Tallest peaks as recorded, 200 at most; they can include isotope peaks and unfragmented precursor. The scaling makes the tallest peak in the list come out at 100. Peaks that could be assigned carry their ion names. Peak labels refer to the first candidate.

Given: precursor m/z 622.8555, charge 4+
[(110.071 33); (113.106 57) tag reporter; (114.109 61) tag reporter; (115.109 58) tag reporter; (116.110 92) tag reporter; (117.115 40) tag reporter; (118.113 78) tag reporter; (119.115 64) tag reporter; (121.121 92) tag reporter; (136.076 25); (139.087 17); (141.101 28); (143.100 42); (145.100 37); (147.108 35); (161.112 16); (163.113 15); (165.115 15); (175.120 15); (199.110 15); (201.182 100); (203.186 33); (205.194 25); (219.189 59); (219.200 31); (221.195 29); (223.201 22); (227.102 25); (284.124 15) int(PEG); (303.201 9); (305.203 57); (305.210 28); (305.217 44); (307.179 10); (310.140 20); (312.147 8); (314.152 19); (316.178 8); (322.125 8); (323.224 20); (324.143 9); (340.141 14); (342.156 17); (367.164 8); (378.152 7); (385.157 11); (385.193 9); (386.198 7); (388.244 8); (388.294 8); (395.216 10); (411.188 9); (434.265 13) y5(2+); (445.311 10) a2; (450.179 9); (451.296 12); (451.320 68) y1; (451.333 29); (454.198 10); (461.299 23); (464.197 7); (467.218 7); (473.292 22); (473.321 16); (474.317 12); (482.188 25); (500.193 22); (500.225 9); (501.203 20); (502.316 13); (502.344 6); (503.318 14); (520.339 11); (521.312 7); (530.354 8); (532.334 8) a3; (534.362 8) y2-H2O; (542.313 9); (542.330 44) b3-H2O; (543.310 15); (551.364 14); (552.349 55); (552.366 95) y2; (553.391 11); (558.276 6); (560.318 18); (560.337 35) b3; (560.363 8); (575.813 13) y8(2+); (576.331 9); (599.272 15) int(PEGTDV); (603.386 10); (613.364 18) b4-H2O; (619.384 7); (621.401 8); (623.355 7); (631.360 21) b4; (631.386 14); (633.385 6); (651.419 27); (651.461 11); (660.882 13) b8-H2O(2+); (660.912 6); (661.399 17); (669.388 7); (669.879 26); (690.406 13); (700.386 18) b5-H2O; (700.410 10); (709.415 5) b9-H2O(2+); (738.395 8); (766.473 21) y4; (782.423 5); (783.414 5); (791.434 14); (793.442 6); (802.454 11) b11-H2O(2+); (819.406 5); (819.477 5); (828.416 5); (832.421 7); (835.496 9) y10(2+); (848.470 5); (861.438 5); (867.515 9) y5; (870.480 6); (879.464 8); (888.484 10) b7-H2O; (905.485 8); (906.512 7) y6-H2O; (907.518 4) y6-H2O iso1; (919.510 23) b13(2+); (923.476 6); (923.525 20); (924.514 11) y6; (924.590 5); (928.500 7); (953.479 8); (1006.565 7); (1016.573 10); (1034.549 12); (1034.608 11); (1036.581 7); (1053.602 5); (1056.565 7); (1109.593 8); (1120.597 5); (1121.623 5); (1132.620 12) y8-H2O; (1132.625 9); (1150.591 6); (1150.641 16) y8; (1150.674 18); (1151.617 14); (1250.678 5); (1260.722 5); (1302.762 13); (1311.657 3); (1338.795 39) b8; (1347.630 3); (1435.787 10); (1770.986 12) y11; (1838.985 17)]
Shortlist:
  [iTRAQ8plex]-PASASTSK[iTRAQ8plex]PEGTDVTK[iTRAQ8plex] (99%)
Modifications: an iTRAQ 8-plex tag on the N-terminus, an iTRAQ 8-plex tag on K8 and an iTRAQ 8-plex tag on K16
Chemical formula: C86[13C]21H182N27[15N]3O36
Calculated monoisotopic mass: 2487.3949 Da
Precursor error: -0.8 ppm
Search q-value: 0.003
Observed mass: 2487.393 Da

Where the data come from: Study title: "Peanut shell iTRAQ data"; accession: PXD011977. Sample: Arachis hypogaea. The sample: run type: fraction series; material: shell; extract: high-pH reversed-phase peptide fraction; itraq channels: mixed treatment conditions. Enzyme used for proteolysis: trypsin. Measured on TripleTOF 5600.